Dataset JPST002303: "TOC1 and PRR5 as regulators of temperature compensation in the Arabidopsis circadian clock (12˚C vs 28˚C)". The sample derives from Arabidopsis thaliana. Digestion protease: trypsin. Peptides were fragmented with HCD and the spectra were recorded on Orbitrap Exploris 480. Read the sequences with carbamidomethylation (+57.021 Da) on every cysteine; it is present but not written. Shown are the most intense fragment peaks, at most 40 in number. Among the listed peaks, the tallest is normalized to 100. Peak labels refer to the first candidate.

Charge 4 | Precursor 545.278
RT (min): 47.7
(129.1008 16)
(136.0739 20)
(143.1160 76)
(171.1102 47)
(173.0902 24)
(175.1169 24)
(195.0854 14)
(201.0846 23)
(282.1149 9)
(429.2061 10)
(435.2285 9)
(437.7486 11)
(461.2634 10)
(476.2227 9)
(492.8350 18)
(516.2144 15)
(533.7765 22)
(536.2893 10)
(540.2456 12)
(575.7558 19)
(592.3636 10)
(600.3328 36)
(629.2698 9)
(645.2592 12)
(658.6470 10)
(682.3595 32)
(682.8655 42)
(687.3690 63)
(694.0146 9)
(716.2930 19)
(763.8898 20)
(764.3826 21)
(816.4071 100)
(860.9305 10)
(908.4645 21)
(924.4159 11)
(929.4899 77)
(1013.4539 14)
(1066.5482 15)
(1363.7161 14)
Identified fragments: y7 at 816.4071, y8 at 929.4899, a2 at 143.1160, y6 at 687.3690, b2 at 171.1102, y12(2+) 13C at 682.8655, y5 at 600.3328, y12(2+) at 682.3595, y1 at 175.1169, AE-28 internal at 173.0902, AE internal at 201.0846, y9(2+) at 533.7765, y13(2+) at 763.8898, immonium Y at 136.0739, y9 at 1066.5482, y12 at 1363.7161, GH internal at 195.0854, y15(2+) at 860.9305, SGH internal at 282.1149, PSLH internal at 435.2285
Likeliest peptide: VAEASGHYPSLHLESPTQVR
Certainty: 0.90
Modified residues: none; Calculated monoisotopic mass: 2177.0865 Da; Bonds covered: 10 of 19; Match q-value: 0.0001; Neutral mass: 2177.083 Da; Residues whose order the peaks leave open: V1-A2, E3-S5, G6-H7, P9-L11, P16-V19